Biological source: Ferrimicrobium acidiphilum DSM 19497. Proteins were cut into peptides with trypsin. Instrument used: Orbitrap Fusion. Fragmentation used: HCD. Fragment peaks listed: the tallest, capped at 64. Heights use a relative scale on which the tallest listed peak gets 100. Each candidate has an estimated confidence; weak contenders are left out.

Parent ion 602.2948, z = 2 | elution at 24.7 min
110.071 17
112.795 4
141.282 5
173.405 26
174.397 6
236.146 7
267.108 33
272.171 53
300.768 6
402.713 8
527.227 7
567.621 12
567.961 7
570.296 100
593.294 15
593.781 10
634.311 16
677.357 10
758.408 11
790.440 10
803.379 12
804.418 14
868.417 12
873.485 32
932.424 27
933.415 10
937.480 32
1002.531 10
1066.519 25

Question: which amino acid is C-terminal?
Arginine, symbol R.

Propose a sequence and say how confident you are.
HEM(ox)LYIEPR (secure, 99%)

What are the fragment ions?
y2 272.171; y5 677.357; y6 790.440; y7 937.480; y8 1066.519; b2 267.108; b4 527.227; b6 803.379; b7 932.424; y7-CH4SO 873.485; b7-CH4SO 868.417; p-CH4SO 2+ 570.296; p-H2O 2+ 593.294; p-NH3 2+ 593.781; imm H 110.071

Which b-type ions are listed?
b2, b4, b6 and b7.

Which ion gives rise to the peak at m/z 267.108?
m/z 267.108 is b2: the first 2 residues (HE), charge 1+.

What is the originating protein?
Uncharacterized protein (FEAC_07690, A0A0D8FVN7), residues 51 to 59.

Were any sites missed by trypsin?
There are none.